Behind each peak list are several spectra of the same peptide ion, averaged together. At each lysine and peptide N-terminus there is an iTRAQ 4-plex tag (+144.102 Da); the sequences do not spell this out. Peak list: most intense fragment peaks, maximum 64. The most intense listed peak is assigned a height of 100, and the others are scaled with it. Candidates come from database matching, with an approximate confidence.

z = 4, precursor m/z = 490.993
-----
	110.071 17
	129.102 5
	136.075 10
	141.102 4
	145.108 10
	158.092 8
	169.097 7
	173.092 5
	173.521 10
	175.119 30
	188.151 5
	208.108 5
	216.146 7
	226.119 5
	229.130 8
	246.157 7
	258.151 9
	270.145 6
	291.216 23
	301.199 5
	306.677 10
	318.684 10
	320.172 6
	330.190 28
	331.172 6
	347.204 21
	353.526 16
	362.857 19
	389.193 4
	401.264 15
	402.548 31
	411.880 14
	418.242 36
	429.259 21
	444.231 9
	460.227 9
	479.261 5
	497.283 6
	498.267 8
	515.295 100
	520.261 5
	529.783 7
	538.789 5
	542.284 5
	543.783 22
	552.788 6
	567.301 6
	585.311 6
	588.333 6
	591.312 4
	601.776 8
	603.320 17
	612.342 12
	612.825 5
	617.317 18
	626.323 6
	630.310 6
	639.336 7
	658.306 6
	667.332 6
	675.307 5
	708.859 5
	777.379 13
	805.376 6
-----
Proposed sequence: ANVSS(ph)PHREFPPATAR
Chance of being right: 75%
Alternatives: ANVS(ph)SPHREFPPATAR (25%)
The site of the modification is ambiguous.
Peak identities for the first candidate: {"imm H": 110.071, "internal PA-CO": 141.102, "tag ion": 145.108, "y1-NH3": 158.092, "internal PA": 169.097, "internal AT": 173.092, "y1": 175.119, "a1": 188.151, "b1": 216.146, "y2-NH3": 229.130, "y2": 246.157, "y5++": 258.151, "internal PAT": 270.145, "y6++": 306.677, "b2": 330.190, "y3": 347.204, "a3": 401.264, "y4": 418.242, "b3": 429.259, "y5-H2O": 497.283, "y5": 515.295, "internal PHRE": 520.261, "b9-H3PO4++": 552.788, "b5-H3PO4": 585.311, "y10++": 591.312, "b9++": 601.776, "y6": 612.342, "b10-H3PO4++": 626.323, "internal PHREF": 667.332, "b10++": 675.307}

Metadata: This one is from Plasmodium falciparum. Fragmented using HCD.